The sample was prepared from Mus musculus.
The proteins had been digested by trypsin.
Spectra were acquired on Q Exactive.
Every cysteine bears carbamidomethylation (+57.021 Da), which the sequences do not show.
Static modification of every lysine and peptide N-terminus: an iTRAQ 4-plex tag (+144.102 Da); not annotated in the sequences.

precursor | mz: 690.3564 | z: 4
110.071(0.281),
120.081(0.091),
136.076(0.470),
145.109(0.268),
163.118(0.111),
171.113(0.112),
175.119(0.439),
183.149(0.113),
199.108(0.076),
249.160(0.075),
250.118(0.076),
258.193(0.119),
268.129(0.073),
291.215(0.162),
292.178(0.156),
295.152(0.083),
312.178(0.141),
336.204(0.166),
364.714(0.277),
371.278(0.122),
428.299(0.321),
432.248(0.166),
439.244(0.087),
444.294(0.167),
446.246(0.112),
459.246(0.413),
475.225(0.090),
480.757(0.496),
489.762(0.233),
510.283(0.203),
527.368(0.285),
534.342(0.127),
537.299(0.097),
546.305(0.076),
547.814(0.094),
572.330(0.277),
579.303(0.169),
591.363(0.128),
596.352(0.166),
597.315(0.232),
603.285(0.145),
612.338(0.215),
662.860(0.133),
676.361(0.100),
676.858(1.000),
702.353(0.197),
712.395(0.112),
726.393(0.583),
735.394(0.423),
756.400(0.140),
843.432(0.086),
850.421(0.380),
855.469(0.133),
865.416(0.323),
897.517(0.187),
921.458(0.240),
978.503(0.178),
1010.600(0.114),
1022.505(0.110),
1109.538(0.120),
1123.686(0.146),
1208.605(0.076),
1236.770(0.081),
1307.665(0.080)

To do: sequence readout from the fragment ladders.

The precursor at m/z 690.3564 with charge 4+ has a neutral mass of 2757.396 Da.

Reading the y ions from the C-terminus, with water plus a proton (19.018) as the start:
y1 175.119: +156.101 = R
y2 312.178: +137.059 = H
y3 459.246: +147.068 = F
y4 572.330: +113.084 = L/I
y5 735.394: +163.064 = Y
y6 850.421: +115.027 = D
y7 921.458: +71.037 = A
y8 1022.505: +101.047 = T
y9 1109.538: +87.033 = S
From the last y ion to the intact peptide (MH+): 1648.87 = an open gap

From the N-terminus, the b series, with one proton (1.007) as its origin:
b1 292.178: +291.171 = F with the terminal +144.10
b2 439.244: +147.066 = F
b3 510.283: +71.039 = A
b4 597.315: +87.032 = S

From b 597.315, y 1109.538 and the neutral mass: 1052.56 = an open gap

Combined: FFAS<1052.56>STADYLFHR. These steps give only the mass of each gap. I and L are not distinguished.

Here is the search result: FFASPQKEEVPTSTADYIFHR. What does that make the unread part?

PQK[iTRAQ4plex]EEVPT weighs 1052.562, for the gap of 1052.56.
Peptide mass: 2757.401 Da (calculated).

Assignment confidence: 99%
What each peak is:
175.119: y1
312.178: y2
459.246: y3
572.330: y4
735.394: y5
850.421: y6
921.458: y7
1022.505: y8
1109.538: y9
292.178: b1
439.244: b2
510.283: b3
597.315: b4
547.814: b7²⁺
612.338: b8²⁺
676.858: b9²⁺
726.393: b10²⁺
295.152: y2-NH3
579.303: b4-H2O
676.361: b5-H2O
171.113: internal PT-CO
199.108: internal PT
756.400: internal PQKEE
855.469: internal PQKEEV
110.071: immonium H
120.081: immonium F
136.076: immonium Y
145.109: cleaved tag